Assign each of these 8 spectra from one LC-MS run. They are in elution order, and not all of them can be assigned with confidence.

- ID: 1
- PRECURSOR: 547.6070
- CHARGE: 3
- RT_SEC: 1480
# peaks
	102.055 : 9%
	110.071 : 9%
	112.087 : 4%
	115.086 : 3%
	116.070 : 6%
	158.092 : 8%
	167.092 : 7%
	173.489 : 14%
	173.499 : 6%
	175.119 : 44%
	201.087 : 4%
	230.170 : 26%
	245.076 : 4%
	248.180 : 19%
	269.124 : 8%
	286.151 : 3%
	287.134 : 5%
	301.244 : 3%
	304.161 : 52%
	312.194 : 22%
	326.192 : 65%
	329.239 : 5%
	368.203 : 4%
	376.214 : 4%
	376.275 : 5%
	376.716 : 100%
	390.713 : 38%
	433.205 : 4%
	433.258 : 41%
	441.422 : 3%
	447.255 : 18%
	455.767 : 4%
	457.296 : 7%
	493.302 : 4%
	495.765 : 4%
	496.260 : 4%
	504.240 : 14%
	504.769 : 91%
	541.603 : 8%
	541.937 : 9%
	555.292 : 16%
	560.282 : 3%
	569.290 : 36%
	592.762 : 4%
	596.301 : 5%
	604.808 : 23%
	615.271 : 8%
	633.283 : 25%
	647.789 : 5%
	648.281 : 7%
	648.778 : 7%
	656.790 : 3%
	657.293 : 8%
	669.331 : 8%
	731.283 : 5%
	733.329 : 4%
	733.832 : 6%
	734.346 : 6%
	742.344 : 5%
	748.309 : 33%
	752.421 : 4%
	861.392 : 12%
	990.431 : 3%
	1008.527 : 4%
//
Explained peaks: b6++ at 504.769 | b3++ at 326.192 | y2 at 304.161 | y1 at 175.119 | b4++ at 390.713 | b7++ at 569.290 | y6 at 748.309 | tag ion at 230.170 | y5 at 633.283 | b8++ at 604.808 | b5++ at 447.255 | y4 at 504.240 | y7 at 861.392 | imm(E) at 102.055 | precursor-H2O+++ 13C at 541.937 | imm(H) at 110.071 | y5-H2O at 615.271 | b9++ at 669.331 | y1-NH3 at 158.092 | precursor-H2O+++ at 541.603 | b2 at 457.296 | y10-NH3++ 13C at 648.778 | y10-NH3++ at 648.281 | y2-NH3 at 287.134 | b1 at 329.239 | y6-NH3 at 731.283 | b8-NH3++ at 596.301 | y10-H2O++ at 647.789 | b6-H2O++ at 495.765 | y9++ at 592.762 | internal-DE at 245.076 | y3 at 433.205 | internal-EA at 201.087 | b6 at 1008.527 | imm(R-NH3) at 112.087 | b6-NH3++ at 496.260 | y2-H2O at 286.151 | b7-H2O++ at 560.282 | y10++ at 656.790 | y8 at 990.431 | a1 at 301.244
Matches:
1. [TMT6plex]-VQH[Carbamidomethyl]ELDEAEER 90%
Elemental formula: C65[13C]4H110N19[15N]O26; Order taken from the database: none

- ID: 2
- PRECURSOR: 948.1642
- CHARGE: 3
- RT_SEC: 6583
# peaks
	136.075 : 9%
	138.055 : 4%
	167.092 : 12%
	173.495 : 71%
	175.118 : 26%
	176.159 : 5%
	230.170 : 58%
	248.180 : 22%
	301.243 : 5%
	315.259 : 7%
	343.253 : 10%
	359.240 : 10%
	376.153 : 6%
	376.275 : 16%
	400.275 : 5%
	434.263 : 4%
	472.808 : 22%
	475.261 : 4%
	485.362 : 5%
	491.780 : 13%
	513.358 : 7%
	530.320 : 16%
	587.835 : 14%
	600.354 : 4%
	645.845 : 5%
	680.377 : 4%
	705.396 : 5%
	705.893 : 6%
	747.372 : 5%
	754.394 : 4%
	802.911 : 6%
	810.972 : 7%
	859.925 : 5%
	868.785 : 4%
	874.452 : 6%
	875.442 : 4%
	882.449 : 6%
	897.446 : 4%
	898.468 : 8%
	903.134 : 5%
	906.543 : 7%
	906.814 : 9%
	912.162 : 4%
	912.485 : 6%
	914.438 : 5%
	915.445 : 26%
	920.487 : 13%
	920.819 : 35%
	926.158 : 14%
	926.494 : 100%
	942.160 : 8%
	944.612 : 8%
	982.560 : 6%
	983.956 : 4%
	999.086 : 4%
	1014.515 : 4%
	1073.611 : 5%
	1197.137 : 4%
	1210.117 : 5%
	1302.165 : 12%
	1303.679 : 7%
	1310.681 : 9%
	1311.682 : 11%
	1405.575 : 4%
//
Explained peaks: precursor-CH4SO+++ at 926.494 | tag ion at 230.170 | y1 at 175.118 | y6++ at 472.808 | y7++ at 530.320 | y8++ at 587.835 | b1 at 343.253 | y3 at 359.240 | imm(Y) at 136.075 | y6 at 944.612 | y13++ at 898.468 | b3 at 513.358 | a1 at 315.259 | a3 at 485.362 | b2 at 400.275
Matches:
1. [TMT6plex]-LGLM[Oxidation]RDDTIYEDDDVK[TMT6plex]EAIR selected as M+1 85%
Elemental formula: C116[13C]8H203N29[15N]2O42S; Order taken from the database: M4-D7, T8-D12, V15-E17, A18-I19

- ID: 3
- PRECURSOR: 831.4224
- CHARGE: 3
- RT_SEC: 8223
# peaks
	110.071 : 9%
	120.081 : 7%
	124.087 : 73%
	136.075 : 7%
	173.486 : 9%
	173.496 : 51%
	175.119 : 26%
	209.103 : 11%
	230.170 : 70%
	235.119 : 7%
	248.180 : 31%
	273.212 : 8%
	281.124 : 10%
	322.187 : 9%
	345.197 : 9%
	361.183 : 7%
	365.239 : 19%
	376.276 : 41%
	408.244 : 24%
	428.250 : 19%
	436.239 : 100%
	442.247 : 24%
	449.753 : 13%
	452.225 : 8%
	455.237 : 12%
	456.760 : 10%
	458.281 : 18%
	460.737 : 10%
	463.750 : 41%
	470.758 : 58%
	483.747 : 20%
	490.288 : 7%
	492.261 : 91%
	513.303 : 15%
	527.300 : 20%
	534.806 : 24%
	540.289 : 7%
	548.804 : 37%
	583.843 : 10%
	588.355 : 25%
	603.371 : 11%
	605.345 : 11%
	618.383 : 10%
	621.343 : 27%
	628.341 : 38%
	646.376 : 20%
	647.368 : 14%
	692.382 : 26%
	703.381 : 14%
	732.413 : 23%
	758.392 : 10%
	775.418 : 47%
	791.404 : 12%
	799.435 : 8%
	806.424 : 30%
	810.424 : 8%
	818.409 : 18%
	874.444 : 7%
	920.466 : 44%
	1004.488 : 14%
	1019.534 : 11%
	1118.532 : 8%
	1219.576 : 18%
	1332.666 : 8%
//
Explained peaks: b6++ at 492.261 | tag ion at 230.170 | b5++ at 463.750 | y1 at 376.276 | b7++ at 548.804 | y3-CH4SO at 588.355 | b4 at 732.413 | a1 at 365.239 | y5-CH4SO at 818.409 | y8-CH4SO at 1219.576 | y6-CH4SO at 1004.488 | y4-CH4SO at 703.381 | b3 at 603.371 | b8++ at 605.345 | imm(H) at 110.071 | y9-CH4SO at 1332.666 | y7-CH4SO at 1118.532 | imm(Y) at 136.075 | b2 at 490.288
Matches:
1. [TMT6plex]-YPIEH[Carbamidomethyl]GIITNWDDM[Oxidation]EK[TMT6plex] 75%

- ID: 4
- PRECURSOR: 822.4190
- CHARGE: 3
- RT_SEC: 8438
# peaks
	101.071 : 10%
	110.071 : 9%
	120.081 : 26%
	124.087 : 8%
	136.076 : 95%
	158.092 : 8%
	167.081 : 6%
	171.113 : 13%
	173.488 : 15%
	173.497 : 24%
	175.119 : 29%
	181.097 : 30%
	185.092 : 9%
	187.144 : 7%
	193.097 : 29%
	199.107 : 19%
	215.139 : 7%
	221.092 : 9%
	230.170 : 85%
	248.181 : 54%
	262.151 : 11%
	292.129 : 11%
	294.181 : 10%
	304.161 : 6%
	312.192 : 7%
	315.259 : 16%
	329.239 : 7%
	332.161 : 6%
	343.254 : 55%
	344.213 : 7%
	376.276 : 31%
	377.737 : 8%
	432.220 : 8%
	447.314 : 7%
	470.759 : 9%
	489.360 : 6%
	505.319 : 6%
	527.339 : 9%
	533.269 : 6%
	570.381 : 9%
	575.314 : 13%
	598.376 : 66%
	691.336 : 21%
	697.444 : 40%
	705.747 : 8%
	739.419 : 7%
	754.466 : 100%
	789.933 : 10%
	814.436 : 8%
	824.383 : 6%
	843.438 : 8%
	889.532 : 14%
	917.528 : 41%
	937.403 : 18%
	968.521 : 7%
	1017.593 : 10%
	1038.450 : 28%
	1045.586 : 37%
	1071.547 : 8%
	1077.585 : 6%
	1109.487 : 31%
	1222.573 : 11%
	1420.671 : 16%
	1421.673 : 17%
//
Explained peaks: none
Matches: none found

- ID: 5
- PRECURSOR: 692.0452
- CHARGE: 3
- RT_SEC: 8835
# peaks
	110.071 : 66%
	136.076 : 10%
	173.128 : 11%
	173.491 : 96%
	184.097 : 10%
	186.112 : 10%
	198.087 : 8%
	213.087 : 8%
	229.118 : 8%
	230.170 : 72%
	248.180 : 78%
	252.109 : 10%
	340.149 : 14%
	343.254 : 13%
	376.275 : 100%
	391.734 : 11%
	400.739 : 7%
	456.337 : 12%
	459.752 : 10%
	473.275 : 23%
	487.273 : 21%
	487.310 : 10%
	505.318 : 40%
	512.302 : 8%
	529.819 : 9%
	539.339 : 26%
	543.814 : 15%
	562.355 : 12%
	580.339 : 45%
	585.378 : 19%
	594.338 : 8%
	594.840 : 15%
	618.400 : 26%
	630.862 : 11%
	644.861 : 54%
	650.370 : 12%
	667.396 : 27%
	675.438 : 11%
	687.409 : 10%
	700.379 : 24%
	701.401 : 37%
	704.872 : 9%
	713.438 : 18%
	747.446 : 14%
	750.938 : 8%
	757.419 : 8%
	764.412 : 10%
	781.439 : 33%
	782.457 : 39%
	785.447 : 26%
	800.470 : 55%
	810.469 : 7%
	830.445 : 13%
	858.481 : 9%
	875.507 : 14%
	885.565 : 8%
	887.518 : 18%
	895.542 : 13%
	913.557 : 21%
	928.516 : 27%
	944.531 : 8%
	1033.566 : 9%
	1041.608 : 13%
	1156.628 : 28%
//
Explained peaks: y1 at 376.275 | tag ion at 230.170 | imm(H) at 110.071 | b4 at 800.470 | y2 at 505.318 | b4-H2O at 782.457 | y3 at 618.400 | y4 at 747.446 | b4-H2O++ at 391.734 | y2-H2O at 487.310 | b6-NH3 at 1033.566 | b4++ at 400.739
Matches:
1. [TMT6plex]-REREHLEM[Oxidation]ELEK[TMT6plex] selected as M+1 50%

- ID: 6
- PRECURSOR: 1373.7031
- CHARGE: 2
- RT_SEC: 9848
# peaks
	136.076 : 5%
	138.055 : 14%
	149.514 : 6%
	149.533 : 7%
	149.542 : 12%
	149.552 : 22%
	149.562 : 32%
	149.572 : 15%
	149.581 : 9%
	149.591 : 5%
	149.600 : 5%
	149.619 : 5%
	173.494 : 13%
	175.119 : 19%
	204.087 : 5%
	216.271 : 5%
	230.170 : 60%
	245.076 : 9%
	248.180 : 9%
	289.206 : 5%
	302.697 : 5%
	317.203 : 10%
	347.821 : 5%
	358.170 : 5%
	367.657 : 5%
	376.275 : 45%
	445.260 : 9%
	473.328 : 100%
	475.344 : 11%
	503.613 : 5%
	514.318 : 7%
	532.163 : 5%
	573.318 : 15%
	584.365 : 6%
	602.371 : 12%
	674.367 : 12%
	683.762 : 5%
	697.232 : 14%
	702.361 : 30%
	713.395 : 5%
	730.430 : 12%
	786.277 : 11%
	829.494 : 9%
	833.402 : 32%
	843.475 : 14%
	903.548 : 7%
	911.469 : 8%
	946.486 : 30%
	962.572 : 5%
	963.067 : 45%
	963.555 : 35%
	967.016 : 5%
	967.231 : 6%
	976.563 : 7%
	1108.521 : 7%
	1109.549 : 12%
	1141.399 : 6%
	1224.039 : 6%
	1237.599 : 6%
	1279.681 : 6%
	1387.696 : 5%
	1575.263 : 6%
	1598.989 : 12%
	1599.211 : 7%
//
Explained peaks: y2 at 473.328 | tag ion at 230.170 | y1 at 376.275 | b5 at 833.402 | b6 at 946.486 | b4 at 702.361 | b3 at 573.318 | y4 at 730.430 | a4 at 674.367 | b7 at 1109.549 | y3 at 602.371 | b1 at 317.203 | y5 at 829.494 | b2 at 445.260 | y6 at 976.563 | b8 at 1237.599 | y3-H2O at 584.365 | y9 at 1279.681 | a1 at 289.206 | internal-QTQ at 358.170 | imm(Y) at 136.076
Matches:
1. [TMT6plex]-SQQEMLYQTQMTAFVQEPK[TMT6plex] selected as M+1 99%
Elemental formula: C115[13C]8H195N27[15N]2O37S2; Order taken from the database: T9-Q10, M11-A13

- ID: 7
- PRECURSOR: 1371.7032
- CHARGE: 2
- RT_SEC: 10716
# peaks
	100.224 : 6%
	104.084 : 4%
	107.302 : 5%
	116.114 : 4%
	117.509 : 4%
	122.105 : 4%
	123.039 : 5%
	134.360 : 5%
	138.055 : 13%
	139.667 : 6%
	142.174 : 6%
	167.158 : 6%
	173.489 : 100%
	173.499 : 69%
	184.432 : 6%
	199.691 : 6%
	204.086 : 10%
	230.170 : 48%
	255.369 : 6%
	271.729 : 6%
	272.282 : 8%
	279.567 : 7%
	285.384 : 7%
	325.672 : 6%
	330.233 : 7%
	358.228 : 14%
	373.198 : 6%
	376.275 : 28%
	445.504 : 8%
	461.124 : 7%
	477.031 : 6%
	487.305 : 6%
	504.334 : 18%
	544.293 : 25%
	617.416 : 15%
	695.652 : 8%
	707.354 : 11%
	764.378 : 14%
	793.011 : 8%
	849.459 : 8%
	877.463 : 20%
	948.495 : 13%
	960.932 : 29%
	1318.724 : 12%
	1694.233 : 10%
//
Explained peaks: tag ion at 230.170 | y1 at 376.275 | b3 at 544.293 | b6 at 877.463 | y2 at 504.334 | y3 at 617.416 | b5 at 764.378 | b1 at 358.228 | b7 at 948.495 | y12 at 1318.724 | b4 at 707.354 | a6 at 849.459 | a1 at 330.233 | y2-NH3 at 487.305
Matches:
1. [TMT6plex]-QGEYGLASIC[Carbamidomethyl]N[Deamidated]GGGGASAMLIQK[TMT6plex] selected as M+1 90%
Elemental formula: C111[13C]8H195N29[15N]2O38S2; Order taken from the database: G2-E3, S8-N11, G12-L20

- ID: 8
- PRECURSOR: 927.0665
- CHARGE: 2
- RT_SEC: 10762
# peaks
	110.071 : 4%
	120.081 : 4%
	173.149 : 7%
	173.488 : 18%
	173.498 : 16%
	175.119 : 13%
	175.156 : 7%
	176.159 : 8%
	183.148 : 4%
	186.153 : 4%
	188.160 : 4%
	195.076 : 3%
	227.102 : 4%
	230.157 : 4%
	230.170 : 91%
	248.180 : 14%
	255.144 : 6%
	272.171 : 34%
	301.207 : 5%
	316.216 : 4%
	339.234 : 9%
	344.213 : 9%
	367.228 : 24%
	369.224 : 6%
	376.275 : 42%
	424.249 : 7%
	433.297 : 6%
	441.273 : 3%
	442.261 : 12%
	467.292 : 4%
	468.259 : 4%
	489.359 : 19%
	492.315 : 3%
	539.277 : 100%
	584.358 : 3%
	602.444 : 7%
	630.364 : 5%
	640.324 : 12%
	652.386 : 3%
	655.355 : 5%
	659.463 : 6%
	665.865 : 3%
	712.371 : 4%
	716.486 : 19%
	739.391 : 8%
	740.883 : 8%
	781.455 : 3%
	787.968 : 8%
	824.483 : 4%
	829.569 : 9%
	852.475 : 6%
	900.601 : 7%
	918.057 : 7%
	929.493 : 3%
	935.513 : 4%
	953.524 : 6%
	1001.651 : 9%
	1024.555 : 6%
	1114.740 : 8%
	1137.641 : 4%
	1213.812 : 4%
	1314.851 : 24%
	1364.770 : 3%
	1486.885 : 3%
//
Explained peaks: b3 at 539.277 | tag ion at 230.170 | y1 at 376.275 | y11 at 1314.851 | b1 at 367.228 | y5 at 716.486 | y2 at 489.359 | b4 at 640.324 | a1 at 339.234 | y6 at 829.569 | y8 at 1001.651 | b5 at 739.391 | y9 at 1114.740 | precursor-H2O++ at 918.057 | b2 at 424.249 | y7 at 900.601 | y3 at 602.444 | b7 at 953.524 | b6 at 852.475 | y4 at 659.463 | b8 at 1024.555 | b7-H2O++ at 468.259 | b9 at 1137.641 | y10 at 1213.812 | b7-H2O at 935.513 | a6 at 824.483 | imm(H) at 110.071 | b12 at 1364.770
Matches:
1. [TMT6plex]-HGN[Deamidated]TVLTALGGILK[TMT6plex] 99%
Elemental formula: C78[13C]8H147N19[15N]2O23; Order taken from the database: none

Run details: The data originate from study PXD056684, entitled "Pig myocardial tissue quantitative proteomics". Species: Sus scrofa domesticus. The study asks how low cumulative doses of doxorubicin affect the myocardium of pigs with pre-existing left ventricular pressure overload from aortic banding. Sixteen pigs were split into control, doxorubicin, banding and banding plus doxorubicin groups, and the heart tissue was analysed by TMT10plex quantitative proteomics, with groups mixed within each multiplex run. Sample conditions: strain: Large White; material: myocardial tissue. The proteins were cleaved with trypsin. The measurements used Orbitrap Fusion as the mass spectrometer and HCD for fragmentation.